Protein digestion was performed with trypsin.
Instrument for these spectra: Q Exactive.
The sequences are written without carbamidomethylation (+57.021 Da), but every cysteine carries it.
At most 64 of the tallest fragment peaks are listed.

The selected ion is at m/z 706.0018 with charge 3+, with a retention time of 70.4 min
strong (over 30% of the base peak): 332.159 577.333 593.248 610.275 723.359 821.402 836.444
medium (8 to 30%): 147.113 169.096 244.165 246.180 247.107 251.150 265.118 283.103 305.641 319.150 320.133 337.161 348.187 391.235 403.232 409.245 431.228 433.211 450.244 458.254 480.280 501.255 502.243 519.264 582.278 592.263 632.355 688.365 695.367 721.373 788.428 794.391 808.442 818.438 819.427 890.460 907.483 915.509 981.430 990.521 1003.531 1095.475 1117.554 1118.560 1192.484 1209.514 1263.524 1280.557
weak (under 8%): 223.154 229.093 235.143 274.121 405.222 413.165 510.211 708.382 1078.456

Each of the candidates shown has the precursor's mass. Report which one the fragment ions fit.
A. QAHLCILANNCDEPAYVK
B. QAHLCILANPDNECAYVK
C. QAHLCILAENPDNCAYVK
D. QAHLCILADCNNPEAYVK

A
Matched b and y ions by option: 17 for A, 15 for B, 13 for C and 13 for D.

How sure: almost certain, 99%
Matched peaks:
- 147.113: y1
- 169.096: int. PA
- 223.154: int. HL-CO
- 229.093: int. NN
- 246.180: y2
- 251.150: int. HL
- 274.121: int. LC
- 305.641: b5(2+)
- 319.150: b3-H2O
- 320.133: b3-NH3
- 332.159: int. PAY
- 337.161: b3
- 391.235: y3-H2O
- 409.245: y3
- 413.165: int. DEPA
- 431.228: int. PAYV
- 450.244: b4
- 480.280: y4
- 577.333: y5
- 582.278: a5
- 592.263: b5-H2O
- 593.248: b5-NH3
- 610.275: b5
- 688.365: y6-H2O
- 695.367: a6
- 723.359: b6
- 808.442: a7
- 818.438: b7-H2O
- 821.402: y7
- 836.444: b7
- 890.460: b8-NH3
- 907.483: b8
- 981.430: y8
- 1078.456: y9-NH3
- 1095.475: y9
- 1117.554: b10-H2O
- 1192.484: y10-NH3
- 1209.514: y10
- 1263.524: y11-NH3
- 1280.557: y11